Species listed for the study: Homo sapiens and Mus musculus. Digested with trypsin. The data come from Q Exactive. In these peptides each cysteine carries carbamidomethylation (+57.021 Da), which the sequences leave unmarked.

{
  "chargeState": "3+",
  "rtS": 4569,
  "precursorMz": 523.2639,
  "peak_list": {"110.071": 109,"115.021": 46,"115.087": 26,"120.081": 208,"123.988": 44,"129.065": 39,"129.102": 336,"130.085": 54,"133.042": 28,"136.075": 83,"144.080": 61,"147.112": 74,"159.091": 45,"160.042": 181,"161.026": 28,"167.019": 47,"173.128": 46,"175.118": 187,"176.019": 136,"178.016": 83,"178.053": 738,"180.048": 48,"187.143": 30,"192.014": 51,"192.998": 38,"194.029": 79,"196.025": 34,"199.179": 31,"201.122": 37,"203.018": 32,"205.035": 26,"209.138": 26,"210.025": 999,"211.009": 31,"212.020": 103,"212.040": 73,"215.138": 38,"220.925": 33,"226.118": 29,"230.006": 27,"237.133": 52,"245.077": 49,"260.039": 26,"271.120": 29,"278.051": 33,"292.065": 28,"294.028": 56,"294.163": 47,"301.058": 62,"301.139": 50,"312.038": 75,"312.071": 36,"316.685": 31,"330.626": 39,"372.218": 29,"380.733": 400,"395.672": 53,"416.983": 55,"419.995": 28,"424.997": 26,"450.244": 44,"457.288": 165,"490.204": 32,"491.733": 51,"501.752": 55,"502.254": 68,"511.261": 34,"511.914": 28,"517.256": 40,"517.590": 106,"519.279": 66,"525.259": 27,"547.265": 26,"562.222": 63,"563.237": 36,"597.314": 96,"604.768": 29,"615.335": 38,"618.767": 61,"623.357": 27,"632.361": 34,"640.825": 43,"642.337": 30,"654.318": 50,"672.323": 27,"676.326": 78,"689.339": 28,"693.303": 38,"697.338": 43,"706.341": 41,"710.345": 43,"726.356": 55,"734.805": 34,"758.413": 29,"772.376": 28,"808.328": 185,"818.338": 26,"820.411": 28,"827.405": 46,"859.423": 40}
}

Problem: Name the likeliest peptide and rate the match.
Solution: MREEFDKIGMRR
ID confidence: very strong

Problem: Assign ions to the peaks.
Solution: 175.118 y1 | 519.279 y4 | 632.361 y5 | 316.685 y5^2 | 380.733 y6^2 | 640.825 y10^2 | 693.303 b5 | 808.328 b6 | 525.259 b8^2 | 697.338 b11^2 | 502.254 y4-NH3 | 615.335 y5-NH3 | 372.218 y6-NH3^2 | 271.120 b2-NH3 | 517.256 parent-H2O^3 | 517.590 parent-NH3^3 | 120.081 immonium F

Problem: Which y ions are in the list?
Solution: y1, y4, y5, y6 and y10.

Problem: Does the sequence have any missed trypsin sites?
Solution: The chain stayed uncut after R2, K7 and R11, which makes 3.